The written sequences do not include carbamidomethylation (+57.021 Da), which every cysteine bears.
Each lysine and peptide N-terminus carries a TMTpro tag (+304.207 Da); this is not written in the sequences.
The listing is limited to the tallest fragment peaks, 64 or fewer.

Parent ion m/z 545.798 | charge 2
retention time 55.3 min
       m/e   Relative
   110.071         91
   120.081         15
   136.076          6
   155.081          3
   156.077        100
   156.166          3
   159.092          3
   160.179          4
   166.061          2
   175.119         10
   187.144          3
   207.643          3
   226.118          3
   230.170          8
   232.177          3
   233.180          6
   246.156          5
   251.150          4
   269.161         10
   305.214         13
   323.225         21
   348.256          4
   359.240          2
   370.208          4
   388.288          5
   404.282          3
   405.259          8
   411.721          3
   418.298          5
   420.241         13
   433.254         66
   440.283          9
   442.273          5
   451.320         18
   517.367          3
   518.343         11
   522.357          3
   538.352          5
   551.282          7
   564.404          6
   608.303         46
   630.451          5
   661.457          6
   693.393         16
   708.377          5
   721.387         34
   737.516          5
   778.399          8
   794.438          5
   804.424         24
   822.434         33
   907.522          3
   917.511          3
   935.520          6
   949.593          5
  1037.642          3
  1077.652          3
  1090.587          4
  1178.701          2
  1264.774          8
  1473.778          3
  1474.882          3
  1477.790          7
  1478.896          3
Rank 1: DMGITLH (confidence 99%)
Formula: C41[13C]7H80N10[15N]2O14S
Intensity explained: 56%
Backbone bonds with an ion: 6 of 6
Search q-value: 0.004
From protein: Sec1 family domain-containing protein 1 (Scfd1, Q62991)
Residues the ladder does not order: none
Fragment assignments: 110.071 imm. H, 156.077 y1, 251.150 y2-18, 269.161 y2, 305.214 cleaved tag, 370.208 y3, 420.241 b1, 551.282 b2, 608.303 b3, 693.393 a4, 721.387 b4, 794.438 a5, 804.424 b5-18, 822.434 b5, 907.522 a6, 917.511 b6-18, 935.520 b6, 1090.587 prec

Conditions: Source species: Rattus norvegicus. The sample: material: hippocampus; time: aged (70 weeks old at start); tmt mix: ethanol gavage and water gavage rats; fraction: 23. Enzymatic digestion was performed using trypsin. Instrument = Q Exactive HF.